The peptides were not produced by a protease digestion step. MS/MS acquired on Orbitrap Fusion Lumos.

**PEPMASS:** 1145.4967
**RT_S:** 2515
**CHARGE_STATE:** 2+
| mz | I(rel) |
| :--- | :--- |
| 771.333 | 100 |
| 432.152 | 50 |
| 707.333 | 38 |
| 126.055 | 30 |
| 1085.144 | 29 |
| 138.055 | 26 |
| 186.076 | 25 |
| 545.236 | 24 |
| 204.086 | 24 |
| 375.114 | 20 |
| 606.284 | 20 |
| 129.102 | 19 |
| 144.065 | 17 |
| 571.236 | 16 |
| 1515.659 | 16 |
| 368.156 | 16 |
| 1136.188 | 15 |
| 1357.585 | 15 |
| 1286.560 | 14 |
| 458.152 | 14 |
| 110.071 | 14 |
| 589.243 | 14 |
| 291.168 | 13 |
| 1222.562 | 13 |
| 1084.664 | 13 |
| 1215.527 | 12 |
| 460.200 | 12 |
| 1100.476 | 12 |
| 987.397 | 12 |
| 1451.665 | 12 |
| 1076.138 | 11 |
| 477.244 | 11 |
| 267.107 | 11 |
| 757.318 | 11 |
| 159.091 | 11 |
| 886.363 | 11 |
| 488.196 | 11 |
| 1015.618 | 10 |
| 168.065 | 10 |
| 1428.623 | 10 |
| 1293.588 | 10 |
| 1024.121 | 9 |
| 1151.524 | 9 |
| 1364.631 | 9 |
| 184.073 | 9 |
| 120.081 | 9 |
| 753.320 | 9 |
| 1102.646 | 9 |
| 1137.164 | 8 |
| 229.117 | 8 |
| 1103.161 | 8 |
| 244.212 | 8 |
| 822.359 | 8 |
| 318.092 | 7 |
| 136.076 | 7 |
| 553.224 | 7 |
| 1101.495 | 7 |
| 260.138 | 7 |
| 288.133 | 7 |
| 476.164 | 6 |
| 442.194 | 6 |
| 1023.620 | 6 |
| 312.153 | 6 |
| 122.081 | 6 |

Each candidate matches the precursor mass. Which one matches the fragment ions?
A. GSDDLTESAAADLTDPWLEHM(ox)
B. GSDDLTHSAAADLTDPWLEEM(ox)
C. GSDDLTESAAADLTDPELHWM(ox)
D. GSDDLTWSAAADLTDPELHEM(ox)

D. The counts of b and y ions that match are 5 for A, 4 for B, 3 for C and 14 for D.

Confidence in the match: 0.90
Alternative assignments: GSDDLTWSAAADLTDPELH(ox)EM (0.10)
Annotation, assuming the first:
| m/z | ion |
|---|---|
| 110.071 | immonium H |
| 159.091 | immonium W |
| 229.117 | internal DL |
| 260.138 | internal TW-28 |
| 267.107 | internal HE |
| 288.133 | internal TW |
| 318.092 | internal SDD |
| 368.156 | y3-64 |
| 375.114 | b4 |
| 432.152 | y3 |
| 460.200 | a5 |
| 477.244 | internal PELH |
| 488.196 | b5 |
| 545.236 | y4 |
| 571.236 | b6-18 |
| 589.243 | b6 |
| 606.284 | internal PELHE |
| 707.333 | y6-64 |
| 753.320 | y6-18 |
| 757.318 | b7-18 |
| 771.333 | y6 |
| 822.359 | y7-64 |
| 886.363 | y7 |
| 987.397 | y8 |
| 1100.476 | y9 |
| 1215.527 | y10 |
| 1286.560 | y11 |
| 1293.588 | y12-64 |
| 1357.585 | y12 |
| 1364.631 | y13-64 |
| 1428.623 | y13 |
| 1451.665 | y14-64 |
| 1515.659 | y14 |